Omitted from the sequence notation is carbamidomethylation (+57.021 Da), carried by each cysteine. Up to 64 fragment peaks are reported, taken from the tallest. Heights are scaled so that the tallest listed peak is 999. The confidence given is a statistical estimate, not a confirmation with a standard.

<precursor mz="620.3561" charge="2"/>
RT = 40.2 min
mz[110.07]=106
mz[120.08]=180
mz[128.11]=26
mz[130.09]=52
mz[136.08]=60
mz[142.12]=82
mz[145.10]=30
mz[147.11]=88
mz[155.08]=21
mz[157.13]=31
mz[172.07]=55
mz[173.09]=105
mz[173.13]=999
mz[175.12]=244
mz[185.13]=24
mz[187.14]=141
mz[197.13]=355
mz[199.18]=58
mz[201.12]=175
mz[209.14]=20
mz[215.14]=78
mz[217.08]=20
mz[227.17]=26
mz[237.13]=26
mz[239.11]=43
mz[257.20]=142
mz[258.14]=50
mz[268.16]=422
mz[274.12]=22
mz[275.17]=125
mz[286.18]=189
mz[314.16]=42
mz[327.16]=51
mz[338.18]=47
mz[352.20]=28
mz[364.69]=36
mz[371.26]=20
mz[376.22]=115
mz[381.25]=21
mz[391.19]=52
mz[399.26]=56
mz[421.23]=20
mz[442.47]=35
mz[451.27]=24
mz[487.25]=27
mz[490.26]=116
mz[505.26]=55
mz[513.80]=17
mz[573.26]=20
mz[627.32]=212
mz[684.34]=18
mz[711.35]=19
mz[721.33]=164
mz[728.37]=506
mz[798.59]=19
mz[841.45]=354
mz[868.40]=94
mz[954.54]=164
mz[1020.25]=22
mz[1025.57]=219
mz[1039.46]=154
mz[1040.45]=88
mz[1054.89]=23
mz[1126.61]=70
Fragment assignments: 110.07 is H immonium; 145.10 is TA-CO internal; 155.08 is TA-H2O internal; 157.13 is AL-CO internal; 173.09 is TA internal; 175.12 is y1; 185.13 is AL internal; 187.14 is a2; 197.13 is b2-H2O; 199.18 is LI-CO internal; 209.14 is HV-CO internal; 215.14 is b2; 217.08 is TD internal; 227.17 is LI internal; 237.13 is HV internal; 239.11 is TH internal; 268.16 is b3-H2O; 286.18 is b3; 314.16 is y5++; 338.18 is THV internal; 352.20 is ITH internal; 364.69 is y6++; 371.26 is a4; 381.25 is b4-H2O; 391.19 is y3; 399.26 is b4; 421.23 is y7++; 451.27 is ITHV internal; 490.26 is y4; 627.32 is y5; 711.35 is y6-NH3; 728.37 is y6; 841.45 is y7; 954.54 is y8; 1025.57 is y9; 1126.61 is y10
Call: ITALITHVTDR
ID confidence: very high, 99%
Runners-up: none found
Elemental formula: C54H94N16O17; Theoretical neutral mass: 1238.6983 Da; Precursor mass error: -0.5 ppm; Backbone bonds with an ion: 9 of 10; Protein match: dTDP-glucose 4,6-dehydratase (HMPREF9195_00264, A0AA87NRH7); Residues: 293-303; Measured neutral mass: 1238.698 Da; Order not shown by the fragments: T9-D10
Likely also present: SLGNFTDETGAK/2 at m/z 620.30, with 147.11 is y1; 201.12 is b2; 258.14 is b3; 275.17 is y3; 376.22 is y4; 505.26 is y5; 721.33 is y7; 868.40 is y8; 1039.46 is y10

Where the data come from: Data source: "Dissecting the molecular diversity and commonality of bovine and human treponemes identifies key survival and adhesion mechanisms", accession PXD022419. Recorded for this sample: material: cell pellet. Peptides were produced with trypsin as the protease. Spectra were acquired on Q Exactive.